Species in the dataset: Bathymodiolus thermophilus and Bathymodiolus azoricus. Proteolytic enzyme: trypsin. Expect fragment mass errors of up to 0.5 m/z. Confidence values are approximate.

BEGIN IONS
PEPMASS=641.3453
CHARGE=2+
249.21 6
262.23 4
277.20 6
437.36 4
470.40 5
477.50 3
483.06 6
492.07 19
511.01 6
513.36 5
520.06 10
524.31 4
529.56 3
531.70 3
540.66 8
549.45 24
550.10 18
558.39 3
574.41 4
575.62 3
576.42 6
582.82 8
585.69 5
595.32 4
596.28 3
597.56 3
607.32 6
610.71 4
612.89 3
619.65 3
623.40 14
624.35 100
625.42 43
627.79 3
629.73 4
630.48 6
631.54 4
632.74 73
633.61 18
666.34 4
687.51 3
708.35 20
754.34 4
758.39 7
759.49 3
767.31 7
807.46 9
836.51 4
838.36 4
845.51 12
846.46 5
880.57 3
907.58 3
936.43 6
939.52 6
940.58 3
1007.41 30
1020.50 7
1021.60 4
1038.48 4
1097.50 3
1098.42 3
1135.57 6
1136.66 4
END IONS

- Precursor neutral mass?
  1280.676 Da = 2 × (m/z − 1.00728).

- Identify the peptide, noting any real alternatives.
  ALDHSAIQAIDK - 99%

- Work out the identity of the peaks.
  y2 (262.23), y9(2+) (492.07), b5 (524.31), y10(2+) (549.45), y5 (574.41), b6 (595.32), p-18(2+) (632.74), y6 (687.51), b7 (708.35), y7 (758.39), y7 iso1 (759.49), b8 (836.51), y8 (845.51), y8 iso1 (846.46), b9 (907.58), b10 (1020.50), b10 iso1 (1021.60), y10 (1097.50), b11 (1135.57), b11 iso1 (1136.66)

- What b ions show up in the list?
  b5, b6, b7, b8, b9, b10 and b11.

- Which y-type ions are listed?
  y2, y5, y6, y7, y8, y9 and y10.

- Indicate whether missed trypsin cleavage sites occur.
  There are none.

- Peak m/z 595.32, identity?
  Peak m/z 595.32 -> b6: the first 6 residues (ALDHSA), charge 1+.